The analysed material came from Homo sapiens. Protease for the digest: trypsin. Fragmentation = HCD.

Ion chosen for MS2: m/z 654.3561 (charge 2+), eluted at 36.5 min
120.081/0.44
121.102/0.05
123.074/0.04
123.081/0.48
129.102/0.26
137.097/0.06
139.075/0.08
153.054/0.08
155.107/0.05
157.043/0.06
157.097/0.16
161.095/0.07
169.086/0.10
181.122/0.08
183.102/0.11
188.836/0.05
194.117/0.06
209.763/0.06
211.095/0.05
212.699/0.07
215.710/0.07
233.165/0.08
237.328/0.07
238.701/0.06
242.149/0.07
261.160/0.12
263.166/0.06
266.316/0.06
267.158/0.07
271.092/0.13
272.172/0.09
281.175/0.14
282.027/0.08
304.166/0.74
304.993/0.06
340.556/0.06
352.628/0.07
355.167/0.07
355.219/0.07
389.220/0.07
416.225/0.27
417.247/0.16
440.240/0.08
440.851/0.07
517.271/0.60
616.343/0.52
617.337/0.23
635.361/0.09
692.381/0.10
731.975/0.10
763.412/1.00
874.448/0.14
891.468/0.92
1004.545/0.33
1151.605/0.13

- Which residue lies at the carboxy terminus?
  That is arginine (R).

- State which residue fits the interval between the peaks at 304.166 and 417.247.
  Delta = 113.081; match: leucine or isoleucine (L/I) (residue mass 113.084).

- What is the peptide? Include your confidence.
  [Carbamyl]-LFLQFVTGSPR
Est. probability: 99%
Could also be: none

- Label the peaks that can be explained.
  [(120.08, "immonium F"), (129.10, "a(1)"), (157.10, "b(1)"), (233.17, "internal FL-28"), (242.15, "internal LQ"), (261.16, "internal FL"), (272.17, "y(2)"), (304.17, "b(2)"), (389.22, "internal FLQ"), (416.23, "y(4)"), (417.25, "b(3)"), (517.27, "y(5)"), (616.34, "y(6)"), (692.38, "b(5)"), (763.41, "y(7)"), (874.45, "y(8)-17"), (891.47, "y(8)"), (1004.55, "y(9)"), (1151.61, "y(10)")]

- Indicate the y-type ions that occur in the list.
  y2, y4, y5, y6, y7, y8, y9 and y10.

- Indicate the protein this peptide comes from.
  E3 ubiquitin-protein ligase TRIP12 (TRIP12, Q14669), residues 1913 to 1923.

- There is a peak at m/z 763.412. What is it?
  Ion y(7) is the peak at m/z 763.412: the last 7 residues (FVTGSPR), charge 1+.